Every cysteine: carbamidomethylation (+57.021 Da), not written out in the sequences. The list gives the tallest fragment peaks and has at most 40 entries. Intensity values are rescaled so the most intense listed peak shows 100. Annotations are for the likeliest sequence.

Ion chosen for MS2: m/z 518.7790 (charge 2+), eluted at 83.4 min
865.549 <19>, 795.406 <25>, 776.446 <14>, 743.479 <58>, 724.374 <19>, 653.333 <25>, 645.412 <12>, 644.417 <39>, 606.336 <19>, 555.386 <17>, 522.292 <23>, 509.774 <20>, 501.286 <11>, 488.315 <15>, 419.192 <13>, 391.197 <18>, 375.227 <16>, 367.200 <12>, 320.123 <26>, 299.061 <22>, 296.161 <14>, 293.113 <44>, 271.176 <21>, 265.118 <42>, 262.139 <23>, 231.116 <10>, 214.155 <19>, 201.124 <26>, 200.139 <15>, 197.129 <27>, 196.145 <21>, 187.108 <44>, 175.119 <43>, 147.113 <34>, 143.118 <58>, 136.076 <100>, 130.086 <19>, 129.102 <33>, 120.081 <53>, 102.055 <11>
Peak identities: 120.081: immonium F, 129.102: y1-18, 130.086: y1-17, 147.113: y1, 214.155: a2, 262.139: y2, 296.161: b3-17, 367.200: b4-17, 375.227: y3, 509.774: prec-18^2, 522.292: y4, 653.333: y5, 724.374: y6, 795.406: y7
Top candidate: QLAAMFIDK
Assignment confidence: 0.99
Chemical formula: C47H77N11O13S
Theoretical neutral mass: 1035.5423 Da
Cleavages seen: 7 of 8
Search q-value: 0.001
Cleavage: one end was not made by the enzyme

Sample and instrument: The proteins had been digested by trypsin. The fragmentation method was HCD.